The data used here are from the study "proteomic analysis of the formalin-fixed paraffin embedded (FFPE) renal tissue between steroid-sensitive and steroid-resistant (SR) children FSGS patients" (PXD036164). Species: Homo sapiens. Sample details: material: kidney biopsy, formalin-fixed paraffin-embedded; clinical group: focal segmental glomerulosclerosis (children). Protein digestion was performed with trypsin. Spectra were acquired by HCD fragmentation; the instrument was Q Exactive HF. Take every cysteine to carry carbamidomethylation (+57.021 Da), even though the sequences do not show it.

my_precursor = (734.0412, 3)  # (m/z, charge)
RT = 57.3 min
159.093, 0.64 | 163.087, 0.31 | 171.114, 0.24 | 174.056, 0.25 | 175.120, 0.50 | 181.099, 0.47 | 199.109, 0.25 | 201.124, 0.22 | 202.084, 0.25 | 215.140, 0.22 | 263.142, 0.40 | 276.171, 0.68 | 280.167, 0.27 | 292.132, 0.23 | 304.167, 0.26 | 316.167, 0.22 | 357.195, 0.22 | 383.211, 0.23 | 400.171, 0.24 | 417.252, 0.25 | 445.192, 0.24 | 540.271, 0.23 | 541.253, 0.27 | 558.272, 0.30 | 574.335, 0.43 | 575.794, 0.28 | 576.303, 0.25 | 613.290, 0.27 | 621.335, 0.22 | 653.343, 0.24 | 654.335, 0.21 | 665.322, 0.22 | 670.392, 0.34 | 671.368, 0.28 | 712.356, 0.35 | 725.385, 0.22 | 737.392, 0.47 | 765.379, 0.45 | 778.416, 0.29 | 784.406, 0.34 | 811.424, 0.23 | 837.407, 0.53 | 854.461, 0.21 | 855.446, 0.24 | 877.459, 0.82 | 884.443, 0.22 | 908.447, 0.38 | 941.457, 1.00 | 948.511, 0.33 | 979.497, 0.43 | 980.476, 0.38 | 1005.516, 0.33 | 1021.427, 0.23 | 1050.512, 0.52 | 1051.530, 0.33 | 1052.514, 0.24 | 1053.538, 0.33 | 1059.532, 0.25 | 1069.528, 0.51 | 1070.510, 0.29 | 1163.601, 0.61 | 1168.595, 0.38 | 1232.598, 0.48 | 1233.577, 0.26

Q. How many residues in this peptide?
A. The peptide has 19 residues.

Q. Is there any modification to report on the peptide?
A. Yes, report oxidation on M13.

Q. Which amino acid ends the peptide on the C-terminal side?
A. Arginine (R).

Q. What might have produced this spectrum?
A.
1) SNGWILPTVYQGM[Oxidation]YNAITR	very strong

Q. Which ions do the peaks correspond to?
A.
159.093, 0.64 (Imm-W) | 163.087, 0.31 (?) | 171.114, 0.24 (?) | 174.056, 0.25 (?) | 175.120, 0.50 (y1) | 181.099, 0.47 (?) | 199.109, 0.25 (?) | 201.124, 0.22 (?) | 202.084, 0.25 (b2) | 215.140, 0.22 (?) | 263.142, 0.40 (?) | 276.171, 0.68 (y2) | 280.167, 0.27 (?) | 292.132, 0.23 (?) | 304.167, 0.26 (?) | 316.167, 0.22 (?) | 357.195, 0.22 (internal GWI) | 383.211, 0.23 (?) | 400.171, 0.24 (?) | 417.252, 0.25 (?) | 445.192, 0.24 (?) | 540.271, 0.23 (?) | 541.253, 0.27 (?) | 558.272, 0.30 (b5) | 574.335, 0.43 (y5) | 575.794, 0.28 (?) | 576.303, 0.25 (?) | 613.290, 0.27 (?) | 621.335, 0.22 (?) | 653.343, 0.24 (b6-H2O) | 654.335, 0.21 (b6-NH3) | 665.322, 0.22 (?) | 670.392, 0.34 (?) | 671.368, 0.28 (?) | 712.356, 0.35 (?) | 725.385, 0.22 (?) | 737.392, 0.47 (y6) | 765.379, 0.45 (y13^2+) | 778.416, 0.29 (?) | 784.406, 0.34 (?) | 811.424, 0.23 (?) | 837.407, 0.53 (?) | 854.461, 0.21 (?) | 855.446, 0.24 (?) | 877.459, 0.82 (y8-CH4SO) | 884.443, 0.22 (y7) | 908.447, 0.38 (?) | 941.457, 1.00 (y8) | 948.511, 0.33 (?) | 979.497, 0.43 (?) | 980.476, 0.38 (?) | 1005.516, 0.33 (y9-CH4SO) | 1021.427, 0.23 (?) | 1050.512, 0.52 (?) | 1051.530, 0.33 (?) | 1052.514, 0.24 (?) | 1053.538, 0.33 (?) | 1059.532, 0.25 (?) | 1069.528, 0.51 (?) | 1070.510, 0.29 (?) | 1163.601, 0.61 (?) | 1168.595, 0.38 (?) | 1232.598, 0.48 (?) | 1233.577, 0.26 (?)